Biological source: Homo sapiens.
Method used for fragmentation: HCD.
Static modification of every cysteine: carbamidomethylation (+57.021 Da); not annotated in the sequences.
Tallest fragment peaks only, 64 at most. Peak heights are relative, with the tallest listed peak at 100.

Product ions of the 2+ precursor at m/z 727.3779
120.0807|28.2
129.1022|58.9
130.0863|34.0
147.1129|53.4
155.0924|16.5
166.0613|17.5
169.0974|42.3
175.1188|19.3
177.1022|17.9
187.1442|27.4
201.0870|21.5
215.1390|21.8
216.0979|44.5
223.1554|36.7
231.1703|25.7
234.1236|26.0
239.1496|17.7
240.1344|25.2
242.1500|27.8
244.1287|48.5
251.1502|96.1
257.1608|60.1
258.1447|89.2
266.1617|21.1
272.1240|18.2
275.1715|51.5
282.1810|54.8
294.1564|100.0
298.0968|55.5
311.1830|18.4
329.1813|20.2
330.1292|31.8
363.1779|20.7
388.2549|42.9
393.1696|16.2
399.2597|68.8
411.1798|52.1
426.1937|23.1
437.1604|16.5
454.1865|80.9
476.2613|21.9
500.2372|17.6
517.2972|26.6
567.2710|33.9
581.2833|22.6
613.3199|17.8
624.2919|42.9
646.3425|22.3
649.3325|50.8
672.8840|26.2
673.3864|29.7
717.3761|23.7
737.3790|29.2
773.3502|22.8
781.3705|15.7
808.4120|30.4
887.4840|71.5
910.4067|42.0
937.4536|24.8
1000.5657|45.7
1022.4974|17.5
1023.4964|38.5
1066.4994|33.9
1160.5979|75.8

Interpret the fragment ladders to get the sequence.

Converting the precursor at m/z 727.3779 (2+) to neutral mass gives 1452.741 Da.

y fragments, read from the C-terminus, starting with one water and one proton (19.018):
y1 147.1129: +128.0951 = K
y2 275.1715: +128.0586 = Q
y3 388.2549: +113.0834 = L/I
y4 517.2972: +129.0423 = E
y5 646.3425: +129.0453 = E
y6 717.3761: +71.0336 = A
y8 887.4840: +170.1079 = a gap, perhaps A + V, or G + L/I
y9 1000.5657: +113.0817 = L/I
y10 1160.5979: +160.0322 = C(+57.02)
From: last y ion; to: whole peptide (MH+); difference: 293.15 = a gap, perhaps H + R

b ions: N-terminus first, starting mass one proton (1.007):
b2 294.1564: +293.1491 = a gap, perhaps H + R
b3 454.1865: +160.0301 = C(+57.02)
b4 567.2710: +113.0845 = L/I
b5 624.2919: +57.0209 = G
b6 737.3790: +113.0871 = L/I
b7 808.4120: +71.0330 = A
b8 937.4536: +129.0416 = E
b9 1066.4994: +129.0458 = E
From: last b ion; to: whole peptide (MH+ - H2O); difference: 369.24 = a gap (residues unknown)

The steps fix [293.1491 Da]CLGLAEELQK, where a mass stands for residues that they leave open. L is written for L/I.

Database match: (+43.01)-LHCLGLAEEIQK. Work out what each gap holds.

Gap 293.1491 -> (+43.01)-LH (293.149)
Its calculated mass is 1452.739 Da, and the precursor gives 1452.741.

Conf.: 0.99
Matched peaks: 129.10 a(1), 130.09 y(1)-NH3, 147.11 y(1), 201.09 int(AE), 242.15 int(IQ), 257.16 y(2)-H2O, 258.14 y(2)-NH3, 266.16 a(2), 275.17 y(2), 294.16 b(2), 298.10 int(HC), 330.13 int(AEE), 388.25 y(3), 411.18 int(HCL), 426.19 a(3), 454.19 b(3), 500.24 int(EEIQ), 517.30 y(4), 567.27 b(4), 624.29 b(5), 646.34 y(5), 649.33 y(11)++, 717.38 y(6), 737.38 b(6), 808.41 b(7), 887.48 y(8), 937.45 b(8), 1000.57 y(9), 1066.50 b(9), 1160.60 y(10)